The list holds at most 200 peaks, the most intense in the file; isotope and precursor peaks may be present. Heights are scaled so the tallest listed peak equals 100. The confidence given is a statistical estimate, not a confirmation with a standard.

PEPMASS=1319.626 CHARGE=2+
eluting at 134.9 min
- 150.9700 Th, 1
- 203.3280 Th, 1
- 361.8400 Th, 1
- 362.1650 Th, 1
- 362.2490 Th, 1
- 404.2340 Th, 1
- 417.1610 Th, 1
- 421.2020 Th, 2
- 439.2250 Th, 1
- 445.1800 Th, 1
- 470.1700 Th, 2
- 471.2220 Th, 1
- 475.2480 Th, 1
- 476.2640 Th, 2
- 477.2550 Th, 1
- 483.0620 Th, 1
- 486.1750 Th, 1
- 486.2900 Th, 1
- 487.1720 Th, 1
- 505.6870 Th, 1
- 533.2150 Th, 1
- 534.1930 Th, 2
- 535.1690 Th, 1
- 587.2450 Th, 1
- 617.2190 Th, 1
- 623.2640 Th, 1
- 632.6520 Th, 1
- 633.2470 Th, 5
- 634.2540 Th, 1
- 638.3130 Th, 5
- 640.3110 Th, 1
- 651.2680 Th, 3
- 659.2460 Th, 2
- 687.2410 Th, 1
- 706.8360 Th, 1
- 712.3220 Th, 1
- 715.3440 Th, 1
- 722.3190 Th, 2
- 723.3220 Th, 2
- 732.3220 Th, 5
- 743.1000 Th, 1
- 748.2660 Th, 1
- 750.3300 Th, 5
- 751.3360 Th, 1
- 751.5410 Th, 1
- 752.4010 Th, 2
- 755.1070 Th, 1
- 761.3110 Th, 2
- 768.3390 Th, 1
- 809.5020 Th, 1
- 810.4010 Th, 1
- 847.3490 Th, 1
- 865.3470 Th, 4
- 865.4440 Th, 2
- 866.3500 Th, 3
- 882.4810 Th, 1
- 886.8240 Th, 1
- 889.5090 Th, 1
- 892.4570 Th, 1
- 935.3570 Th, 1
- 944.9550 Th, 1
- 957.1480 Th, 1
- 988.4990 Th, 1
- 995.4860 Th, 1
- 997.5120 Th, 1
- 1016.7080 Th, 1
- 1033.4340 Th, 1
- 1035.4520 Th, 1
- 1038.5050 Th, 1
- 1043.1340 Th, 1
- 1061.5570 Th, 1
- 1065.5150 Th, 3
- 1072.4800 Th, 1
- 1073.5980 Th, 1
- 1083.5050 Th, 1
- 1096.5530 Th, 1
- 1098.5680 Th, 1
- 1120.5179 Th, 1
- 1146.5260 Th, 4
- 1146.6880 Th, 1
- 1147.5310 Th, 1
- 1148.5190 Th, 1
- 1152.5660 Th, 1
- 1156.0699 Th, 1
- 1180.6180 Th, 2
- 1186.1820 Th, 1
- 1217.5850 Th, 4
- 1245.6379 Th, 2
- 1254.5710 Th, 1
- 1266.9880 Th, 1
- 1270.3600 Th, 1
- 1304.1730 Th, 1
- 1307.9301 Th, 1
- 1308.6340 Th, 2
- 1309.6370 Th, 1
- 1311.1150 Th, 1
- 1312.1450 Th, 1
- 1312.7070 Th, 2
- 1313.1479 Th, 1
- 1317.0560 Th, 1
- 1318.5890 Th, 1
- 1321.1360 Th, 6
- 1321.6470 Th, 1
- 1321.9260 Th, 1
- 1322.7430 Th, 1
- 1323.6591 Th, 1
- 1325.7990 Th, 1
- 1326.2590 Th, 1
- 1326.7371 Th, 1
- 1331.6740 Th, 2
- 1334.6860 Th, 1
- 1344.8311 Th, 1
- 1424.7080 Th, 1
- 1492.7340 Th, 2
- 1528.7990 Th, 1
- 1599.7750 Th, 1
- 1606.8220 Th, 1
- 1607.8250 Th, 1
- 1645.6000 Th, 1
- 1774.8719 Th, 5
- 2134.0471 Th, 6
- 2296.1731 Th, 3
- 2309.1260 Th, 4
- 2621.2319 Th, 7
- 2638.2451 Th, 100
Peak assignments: {"2638.2451": "precursor", "638.3130": "y6", "750.3300": "b7", "732.3220": "b7-H2O", "633.2470": "b6-H2O", "1217.5850": "b12", "2309.1260": "y22", "865.3470": "b8", "1146.5260": "b11", "651.2680": "b6", "866.3500": "b8 isotope", "1065.5150": "y10", "1492.7340": "y14", "486.1750": "b5-H2O", "475.2480": "y5", "847.3490": "b8-H2O", "1033.4340": "b10", "623.2640": "a6", "634.2540": "b6-H2O isotope", "751.3360": "b7 isotope", "417.1610": "b4", "944.9550": "y18++", "1311.1150": "precursor-NH3++", "1147.5310": "b11 isotope"}
Sequence: DDVSSFVDPALALQDAQDLYAAGEK
P(correct): 0.90
Matched intensity: 60% | From protein: Annexin A8-like protein 1 (ANXA8L1, Q5VT79) | Residues: 168-192 | Taxon: Homo sapiens | Measured neutral mass: 2637.237 Da

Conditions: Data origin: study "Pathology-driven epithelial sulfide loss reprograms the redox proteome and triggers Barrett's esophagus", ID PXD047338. Species: Homo sapiens. Sample details: material: esophageal biopsy. The digestion used trypsin. What were the spectra measured on? timsTOF Pro 2.